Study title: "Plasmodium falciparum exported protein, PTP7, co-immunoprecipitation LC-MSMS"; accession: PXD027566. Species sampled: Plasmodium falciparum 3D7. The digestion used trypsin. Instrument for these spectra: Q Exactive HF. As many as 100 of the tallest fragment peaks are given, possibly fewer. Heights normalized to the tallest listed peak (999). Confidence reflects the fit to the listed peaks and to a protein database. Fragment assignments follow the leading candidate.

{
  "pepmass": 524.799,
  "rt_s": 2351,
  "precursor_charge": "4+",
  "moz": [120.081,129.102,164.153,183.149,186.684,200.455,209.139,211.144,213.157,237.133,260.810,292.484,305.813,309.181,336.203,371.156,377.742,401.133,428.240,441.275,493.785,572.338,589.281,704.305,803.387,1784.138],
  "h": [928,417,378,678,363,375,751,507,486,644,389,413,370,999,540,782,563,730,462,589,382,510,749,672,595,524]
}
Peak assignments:
589.281  y4
704.305  y5 +D
803.387  y6 +V
237.133  b2 +HV
336.203  b3 +V
572.338  b5 +VH
441.275  b8^2+ +PIV
209.139  a2
First choice: HVVVHPIVLLSVVDHYNR, probability 90%
Elemental formula: C97H154N28O24; Explained intensity: 34%; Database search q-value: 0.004; Protein: 26S proteasome regulatory subunit RPN8, putative (PF3D7_0912900, Q8I323); Position in protein: 21-38; Organism: Plasmodium falciparum; Neutral mass: 2095.167 Da; Stretches of unproven order: H1-V2, V4-H5, P6-V8, L9-V12, H15-R18